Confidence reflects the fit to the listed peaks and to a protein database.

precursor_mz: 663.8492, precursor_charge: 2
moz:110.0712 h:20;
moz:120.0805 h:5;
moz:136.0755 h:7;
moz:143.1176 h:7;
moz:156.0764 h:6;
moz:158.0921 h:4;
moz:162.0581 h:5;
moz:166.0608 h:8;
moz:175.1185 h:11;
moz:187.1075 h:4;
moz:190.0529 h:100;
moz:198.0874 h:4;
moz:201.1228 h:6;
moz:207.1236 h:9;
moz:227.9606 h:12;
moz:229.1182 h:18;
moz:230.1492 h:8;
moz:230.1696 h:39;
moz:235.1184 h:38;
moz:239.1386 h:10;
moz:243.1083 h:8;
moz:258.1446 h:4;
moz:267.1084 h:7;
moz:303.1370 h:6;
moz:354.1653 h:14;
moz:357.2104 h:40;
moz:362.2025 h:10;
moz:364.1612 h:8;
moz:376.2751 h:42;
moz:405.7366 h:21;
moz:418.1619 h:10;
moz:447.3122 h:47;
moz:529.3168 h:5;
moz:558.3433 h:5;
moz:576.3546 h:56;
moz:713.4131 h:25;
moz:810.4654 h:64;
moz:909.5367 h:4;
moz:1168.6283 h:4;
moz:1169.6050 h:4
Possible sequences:
1) [+42.0106]-M[+15.9949]LDVPHEAK[+229.1629], probability 99%
Precursor error: -1.0 ppm | Source protein: UTP--glucose-1-phosphate uridylyltransferase (Ugp, Q9VSW2) | Protein positions: 1-9 | Taxon: Drosophila melanogaster | Precursor neutral mass: 1325.684 Da | Order taken from the database: none
Fragment matches:
b1	190.0529
y5	810.4654
y3	576.3546
y2	447.3122
y1	376.2751
y4++	357.2104
intact tag	230.1696
int PH	235.1184
y4	713.4131
y5++	405.7366
H immonium	110.0712
int LD	229.1182
b3-CH4SO	354.1653
b2-CH4SO	239.1386
b3	418.1619
int PH-CO	207.1236
int PHE	364.1612
int HE	267.1084
b2	303.1370
int LD-CO	201.1228
y3-H2O	558.3433
a1	162.0581
y6	909.5367

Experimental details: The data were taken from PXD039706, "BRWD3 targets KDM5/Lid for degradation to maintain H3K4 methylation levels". Sample source (organism): Drosophila melanogaster. Experimental condition: material: embryos; time: 18-24 h after egg laying; extract: anti-HA immunoprecipitation; mixed conditions: BRWD3-HA IP and Oregon-R control IP, 3 replicates each. The digesting enzyme was trypsin. Fragmentation was carried out by HCD, with Orbitrap Fusion as the instrument.